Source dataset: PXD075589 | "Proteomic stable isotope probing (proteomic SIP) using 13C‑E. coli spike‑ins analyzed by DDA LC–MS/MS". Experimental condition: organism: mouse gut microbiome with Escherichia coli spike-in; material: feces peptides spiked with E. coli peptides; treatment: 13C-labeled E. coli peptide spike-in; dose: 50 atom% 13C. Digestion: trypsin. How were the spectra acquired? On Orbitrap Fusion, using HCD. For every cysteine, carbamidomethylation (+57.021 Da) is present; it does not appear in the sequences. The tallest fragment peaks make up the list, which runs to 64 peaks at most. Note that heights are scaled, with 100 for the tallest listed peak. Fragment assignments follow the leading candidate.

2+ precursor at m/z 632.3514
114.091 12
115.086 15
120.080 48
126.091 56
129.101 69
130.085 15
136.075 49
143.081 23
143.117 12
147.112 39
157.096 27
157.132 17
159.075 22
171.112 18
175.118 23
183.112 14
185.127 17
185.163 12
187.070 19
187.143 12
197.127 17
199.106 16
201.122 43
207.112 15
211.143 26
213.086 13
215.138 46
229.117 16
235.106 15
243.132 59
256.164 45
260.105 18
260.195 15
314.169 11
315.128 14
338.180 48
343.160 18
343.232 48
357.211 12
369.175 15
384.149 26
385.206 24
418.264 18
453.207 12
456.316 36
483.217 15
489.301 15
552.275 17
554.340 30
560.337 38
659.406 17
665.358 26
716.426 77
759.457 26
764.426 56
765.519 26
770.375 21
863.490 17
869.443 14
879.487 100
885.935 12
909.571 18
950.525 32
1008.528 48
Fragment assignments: 147.112 y1 | 260.195 y2 | 418.264 y4 | 489.301 y5 | 560.337 y6 | 659.406 y7 | 716.426 y8 | 863.490 y9 | 159.075 b2 | 129.101 y1-18 | 130.085 y1-17 | 120.080 F immonium
Assignment: SALEFGVAASALK
Assignment confidence: 99%
Modifications: none | Chemical formula: C57H94N14O18 | Monoisotopic mass: 1262.6871 Da | Precursor mass error: +0.9 ppm | Intensity explained: 22% | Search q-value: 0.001 | Residues whose order the peaks leave open: S1-A2, L3-E4, S10-A11